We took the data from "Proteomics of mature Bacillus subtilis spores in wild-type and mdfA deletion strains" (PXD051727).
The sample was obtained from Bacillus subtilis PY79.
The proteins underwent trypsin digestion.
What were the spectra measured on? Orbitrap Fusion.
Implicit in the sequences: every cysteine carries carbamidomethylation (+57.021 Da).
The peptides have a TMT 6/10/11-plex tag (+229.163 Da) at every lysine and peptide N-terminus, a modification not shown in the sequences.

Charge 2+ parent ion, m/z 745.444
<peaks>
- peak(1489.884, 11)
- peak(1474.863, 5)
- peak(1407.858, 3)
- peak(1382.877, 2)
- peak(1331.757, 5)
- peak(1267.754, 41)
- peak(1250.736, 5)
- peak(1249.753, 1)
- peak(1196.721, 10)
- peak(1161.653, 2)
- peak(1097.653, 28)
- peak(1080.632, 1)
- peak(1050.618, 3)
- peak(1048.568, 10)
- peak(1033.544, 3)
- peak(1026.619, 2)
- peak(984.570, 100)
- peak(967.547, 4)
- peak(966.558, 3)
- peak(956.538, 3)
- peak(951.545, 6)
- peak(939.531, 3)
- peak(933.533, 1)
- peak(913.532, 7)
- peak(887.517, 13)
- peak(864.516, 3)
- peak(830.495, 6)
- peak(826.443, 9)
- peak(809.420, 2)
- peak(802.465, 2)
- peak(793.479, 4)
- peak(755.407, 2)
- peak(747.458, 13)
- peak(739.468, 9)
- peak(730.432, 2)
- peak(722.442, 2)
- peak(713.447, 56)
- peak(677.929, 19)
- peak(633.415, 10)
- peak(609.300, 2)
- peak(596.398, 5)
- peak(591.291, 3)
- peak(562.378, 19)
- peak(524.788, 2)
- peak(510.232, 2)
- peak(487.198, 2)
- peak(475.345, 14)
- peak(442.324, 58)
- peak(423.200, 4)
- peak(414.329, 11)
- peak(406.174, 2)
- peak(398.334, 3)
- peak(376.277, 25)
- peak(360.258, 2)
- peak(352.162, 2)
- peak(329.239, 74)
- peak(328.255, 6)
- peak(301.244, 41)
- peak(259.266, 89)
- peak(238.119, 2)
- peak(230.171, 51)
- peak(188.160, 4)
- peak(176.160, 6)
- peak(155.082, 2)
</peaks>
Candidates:
1) VLPGM[Oxidation]NASVK: 99%
Modified residues: oxidation on M5 | Elemental formula: C60[13C]8H118N14[15N]2O18S | Matched intensity: 68% | Source protein: Putative efflux system component YhbJ (yhbJ, O31593) | Location: 209-218 | Taxon: Bacillus subtilis | Precursor neutral mass: 1488.873 Da | Order not fixed by the main ion series: P3-G4
Labelled peaks:
376.277 y1 +K
475.345 y2 +V
562.378 y3 +S
633.415 y4 +A
747.458 y5 +N
1048.568 y8 +PGM[Oxidation]
524.788 y8++
1161.653 y9 +L
329.239 b1 +V
442.324 b2 +L
596.398 b4 +PG
730.432 y5-NH3
830.495 y6-CH4SO
887.517 y7-CH4SO
984.570 y8-CH4SO
1097.653 y9-CH4SO
793.479 b6-CH4SO
864.516 b7-CH4SO
951.545 b8-CH4SO
1050.618 b9-CH4SO
301.244 a1
414.329 a2
713.447 precursor-CH4SO++
1489.884 precursor
487.198 int(PGM[Oxidation]NA)
230.171 whole tag